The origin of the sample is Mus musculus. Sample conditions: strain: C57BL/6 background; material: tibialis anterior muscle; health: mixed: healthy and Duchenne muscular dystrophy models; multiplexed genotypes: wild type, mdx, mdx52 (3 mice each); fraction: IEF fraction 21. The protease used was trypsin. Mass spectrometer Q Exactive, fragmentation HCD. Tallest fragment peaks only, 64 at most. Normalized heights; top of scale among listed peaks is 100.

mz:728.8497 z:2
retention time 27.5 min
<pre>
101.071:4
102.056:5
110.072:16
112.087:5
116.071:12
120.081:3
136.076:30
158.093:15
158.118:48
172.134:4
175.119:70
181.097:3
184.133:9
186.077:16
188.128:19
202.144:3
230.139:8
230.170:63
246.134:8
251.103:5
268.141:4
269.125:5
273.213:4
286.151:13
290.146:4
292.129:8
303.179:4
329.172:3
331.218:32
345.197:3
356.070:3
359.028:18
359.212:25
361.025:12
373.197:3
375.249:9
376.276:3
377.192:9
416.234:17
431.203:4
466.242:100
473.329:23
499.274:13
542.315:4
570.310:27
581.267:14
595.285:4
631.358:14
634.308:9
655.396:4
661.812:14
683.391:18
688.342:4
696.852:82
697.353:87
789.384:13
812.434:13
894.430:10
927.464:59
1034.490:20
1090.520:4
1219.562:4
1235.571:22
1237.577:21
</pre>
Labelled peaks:
imm. Q 101.07
imm. E 102.06
imm. R-NH3 112.09
imm. Y 136.08
y1-NH3+ 158.09
y1+ 175.12
whole tag 230.17
y2-NH3+ 286.15
y2+ 303.18
a1+ 331.22
b1+ 359.21
b2+ 416.23
y3+ 466.24
b3-CH4SO+ 499.27
b4-CH4SO+ 570.31
y4+ 581.27
b4+ 634.31
b5-CH4SO+ 683.39
precursor-CH4SO++ 696.85
precursor-CH4SO++ iso1 697.35
b6-CH4SO+ 812.43
y7+ 894.43
b7-CH4SO+ 927.46
y9-CH4SO+ 1034.49
b8-CH4SO+ 1090.52
Proposed sequence: [+229.1629]-EGM[+15.9949]ALEDYQR (99%)
Calculated mass: 1455.6867 Da
Error: -1.3 ppm
Bonds covered: 8 of 9
Protein match: mRNA export factor GLE1 (Gle1, Q8R322)
Protein's organism: Mus musculus
Neutral mass: 1455.685 Da
Stretches of unproven order: L5-E6